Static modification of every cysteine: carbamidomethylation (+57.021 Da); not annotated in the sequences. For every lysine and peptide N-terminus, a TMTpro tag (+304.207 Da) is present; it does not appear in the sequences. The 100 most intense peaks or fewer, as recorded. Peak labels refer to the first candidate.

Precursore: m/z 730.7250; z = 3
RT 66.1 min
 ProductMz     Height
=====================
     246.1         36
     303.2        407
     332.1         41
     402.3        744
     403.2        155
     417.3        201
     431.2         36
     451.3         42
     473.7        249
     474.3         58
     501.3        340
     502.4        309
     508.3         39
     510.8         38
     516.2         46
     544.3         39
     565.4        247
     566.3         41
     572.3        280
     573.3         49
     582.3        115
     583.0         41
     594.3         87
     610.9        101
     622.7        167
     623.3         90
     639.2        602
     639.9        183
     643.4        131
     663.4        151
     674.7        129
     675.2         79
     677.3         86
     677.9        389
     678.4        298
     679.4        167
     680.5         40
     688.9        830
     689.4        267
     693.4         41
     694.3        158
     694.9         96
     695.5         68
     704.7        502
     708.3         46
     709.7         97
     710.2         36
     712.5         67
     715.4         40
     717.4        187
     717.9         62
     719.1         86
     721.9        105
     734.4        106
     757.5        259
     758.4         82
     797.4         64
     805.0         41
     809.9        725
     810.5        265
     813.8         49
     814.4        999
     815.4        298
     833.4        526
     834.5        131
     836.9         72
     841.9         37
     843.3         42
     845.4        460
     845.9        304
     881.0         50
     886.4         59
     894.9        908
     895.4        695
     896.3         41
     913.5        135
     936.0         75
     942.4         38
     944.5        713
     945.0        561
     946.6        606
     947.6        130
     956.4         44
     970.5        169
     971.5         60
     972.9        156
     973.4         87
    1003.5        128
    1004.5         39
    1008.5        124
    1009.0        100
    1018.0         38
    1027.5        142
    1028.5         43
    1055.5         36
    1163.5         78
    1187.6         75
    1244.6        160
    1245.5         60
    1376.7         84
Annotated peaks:
y(2) 246.1
y(3) 303.2
y(4) 402.3
y(4)+i 403.2
b(7)^2 473.7
y(5) 501.3
y(6) 572.3
y(6)+i 573.3
b(9)^2 582.3
y(13)^2 594.3
b(10)^2 610.9
y(14)^2 622.7
b(11)^2 639.2
y(7) 643.4
b(4) 663.4
b(12)^2 688.9
b(13)^2 717.4
b(5) 734.4
y(8) 757.5
y(8)+i 758.4
y(9)-NH3 797.4
b(15)^2 809.9
y(9) 814.4
b(6) 833.4
b(6)+i 834.5
b(16)^2 845.4
b(17)^2 894.9
y(10) 913.5
b(18)^2 944.5
b(7) 946.6
b(7)+i 947.6
y(11) 970.5
y(11)+i 971.5
b(19)^2 972.9
b(8) 1003.5
b(8)+i 1004.5
b(20)^2 1008.5
y(12) 1027.5
y(12)+i 1028.5
b(9) 1163.5
y(13) 1187.6
y(14) 1244.6
y(14)+i 1245.5
b(12) 1376.7
Suggested sequence: GDSVAVIGCGGVGNAAVVGAR (prob. 0.99)
PTMs: only the fixed ones; Elemental formula: C85[13C]7H157N27[15N]2O30S; Precursor error: -0.7 ppm; Explained intensity: 62%; Bonds covered: 17 of 20; Taxon: Streptomyces formicae; Neutral mass: 2189.153 Da; Order not fixed by the main ion series: G1-V4

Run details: The sample is from Streptomyces formicae. Sample conditions: material: whole-cell biomass; medium: SFM agar; time: 5 days growth. Cleavage enzyme: trypsin. Acquired on Orbitrap Eclipse with CID. Fragment tolerance: 0.5 m/z.